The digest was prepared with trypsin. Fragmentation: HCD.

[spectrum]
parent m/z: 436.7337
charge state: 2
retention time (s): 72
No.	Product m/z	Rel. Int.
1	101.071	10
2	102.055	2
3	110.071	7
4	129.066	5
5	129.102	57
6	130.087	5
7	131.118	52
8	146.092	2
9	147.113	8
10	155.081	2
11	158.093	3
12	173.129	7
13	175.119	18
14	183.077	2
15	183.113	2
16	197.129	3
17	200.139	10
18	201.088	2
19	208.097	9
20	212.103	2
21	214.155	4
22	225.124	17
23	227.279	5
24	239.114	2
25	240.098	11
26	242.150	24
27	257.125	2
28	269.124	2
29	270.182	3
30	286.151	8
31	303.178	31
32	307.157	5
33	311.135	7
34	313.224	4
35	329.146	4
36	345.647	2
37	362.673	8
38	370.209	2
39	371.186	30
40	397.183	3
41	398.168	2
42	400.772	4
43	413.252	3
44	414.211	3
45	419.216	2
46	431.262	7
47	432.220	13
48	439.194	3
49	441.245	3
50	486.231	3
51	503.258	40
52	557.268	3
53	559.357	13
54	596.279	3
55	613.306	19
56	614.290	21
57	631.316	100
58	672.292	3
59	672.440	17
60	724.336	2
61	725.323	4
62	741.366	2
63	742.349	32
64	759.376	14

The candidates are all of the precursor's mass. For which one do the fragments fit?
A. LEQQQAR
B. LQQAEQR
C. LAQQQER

LQQAEQR, choice B. Count the b and y ions that match: 3 for A, 9 for B and 4 for C.

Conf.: very high
Fragment assignments: 631.316 y5, 503.258 y4, 742.349 y6-NH3, 303.178 y2, 371.186 y6-H2O 2+, 242.150 b2, 614.290 y5-NH3, 613.306 y5-H2O, 175.119 y1, 225.124 b2-NH3, 759.376 y6, 432.220 y3, 101.071 immonium Q, 286.151 y2-NH3, 311.135 int(QAE-H2O), 307.157 y5-H2O 2+, 214.155 a2, 329.146 int(QAE), 414.211 y3-H2O, 158.093 y1-NH3, 413.252 a4, 441.245 b4, 486.231 y4-NH3, 257.125 int(QQ), 102.055 immonium E, 183.077 int(AE-H2O), 741.366 y6-H2O, 370.209 b3, 201.088 int(AE)